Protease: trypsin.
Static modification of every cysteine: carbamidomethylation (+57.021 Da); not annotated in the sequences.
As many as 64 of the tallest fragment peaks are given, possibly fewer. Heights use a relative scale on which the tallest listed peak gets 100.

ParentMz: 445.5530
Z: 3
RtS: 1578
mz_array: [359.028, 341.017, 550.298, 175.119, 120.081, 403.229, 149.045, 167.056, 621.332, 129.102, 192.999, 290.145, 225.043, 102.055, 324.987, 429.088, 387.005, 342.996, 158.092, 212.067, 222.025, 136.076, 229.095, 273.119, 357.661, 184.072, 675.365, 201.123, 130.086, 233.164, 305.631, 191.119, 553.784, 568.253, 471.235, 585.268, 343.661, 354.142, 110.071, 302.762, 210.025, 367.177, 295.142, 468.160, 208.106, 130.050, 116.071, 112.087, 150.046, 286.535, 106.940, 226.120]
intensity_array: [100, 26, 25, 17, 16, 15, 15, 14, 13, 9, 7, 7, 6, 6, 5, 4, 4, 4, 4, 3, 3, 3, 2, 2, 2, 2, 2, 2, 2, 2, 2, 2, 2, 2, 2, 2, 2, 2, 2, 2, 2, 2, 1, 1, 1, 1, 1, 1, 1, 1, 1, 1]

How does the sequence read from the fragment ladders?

The precursor has m/z 445.5530 and charge 3+, which gives a neutral mass of 1333.637 Da.

y ions in order from the C-terminus, measured from water plus a proton (19.018):
y1 175.119: +156.101 = R
y2 290.145: +115.026 = D
y3 403.229: +113.084 = L/I
y4 550.298: +147.069 = F
y5 621.332: +71.034 = A
Subtract the last y ion from the whole peptide (MH+): 713.31 = an unresolved gap

b-ion ladder, read starting at the N-terminus, from a single proton (1.007):
b2 229.095: +228.088 = possibly M + P, or N + N (order not shown)
b4 471.235: +242.140 = possibly E + L/I, or K + N (order not shown)
b5 585.268: +114.033 = N

Across the two ladders, b 585.268 to the complement of y 621.332: 129.05 = E

Result: [228.088 Da][242.140 Da]NEAFLDR, incomplete where a mass is shown. Read L as L or I.

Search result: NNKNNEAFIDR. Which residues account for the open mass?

228.088 Da is NN, whose residues add up to 228.086.
242.140 Da is KN, whose residues add up to 242.138.
The peptide's calculated mass is 1333.637 Da.

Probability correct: 99%
Peak identities:
102.055,E immonium
112.087,R-NH3 immonium
120.081,F immonium
158.092,y1-NH3
175.119,y1
212.067,b2-NH3
229.095,b2
273.119,y2-NH3
290.145,y2
357.661,b6++
367.177,y6-NH3++
403.229,y3
471.235,b4
550.298,y4
553.784,y9++
568.253,b5-NH3
585.268,b5
621.332,y5